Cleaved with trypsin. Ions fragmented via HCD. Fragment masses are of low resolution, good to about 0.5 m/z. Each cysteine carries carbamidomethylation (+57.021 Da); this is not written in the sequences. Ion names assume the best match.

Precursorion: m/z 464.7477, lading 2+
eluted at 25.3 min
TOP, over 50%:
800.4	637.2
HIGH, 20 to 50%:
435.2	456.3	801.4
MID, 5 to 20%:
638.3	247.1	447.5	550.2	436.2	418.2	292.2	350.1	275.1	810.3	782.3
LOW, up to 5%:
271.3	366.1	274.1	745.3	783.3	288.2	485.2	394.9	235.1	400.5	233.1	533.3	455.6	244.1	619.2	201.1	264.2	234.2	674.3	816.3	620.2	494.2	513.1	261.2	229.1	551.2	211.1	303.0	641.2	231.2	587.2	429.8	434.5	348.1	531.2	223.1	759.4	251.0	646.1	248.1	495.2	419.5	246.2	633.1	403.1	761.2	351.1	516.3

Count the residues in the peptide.
7 residues long.

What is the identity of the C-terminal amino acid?
It is arginine (R).

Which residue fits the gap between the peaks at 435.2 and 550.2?
Gap of 115.0 observed, consistent with residue mass 115.0 for aspartate (D).

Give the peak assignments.
288.2	y2+
435.2	y3+
550.2	y4+
637.2	y5+
800.4	y6+
292.2	b2+
494.2	b4+
418.2	y3-NH3+
533.3	y4-NH3+
619.2	y5-H2O+
782.3	y6-H2O+
274.1	b2-H2O+
275.1	b2-NH3+
264.2	a2+
436.2	y3+ isotope
551.2	y4+ isotope
638.3	y5+ isotope
801.4	y6+ isotope

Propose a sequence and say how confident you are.
KYSDFIR
Certainty: very strong
Also possible: none found

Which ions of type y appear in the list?
y2, y3, y4, y5 and y6.

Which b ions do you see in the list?
b2 and b4.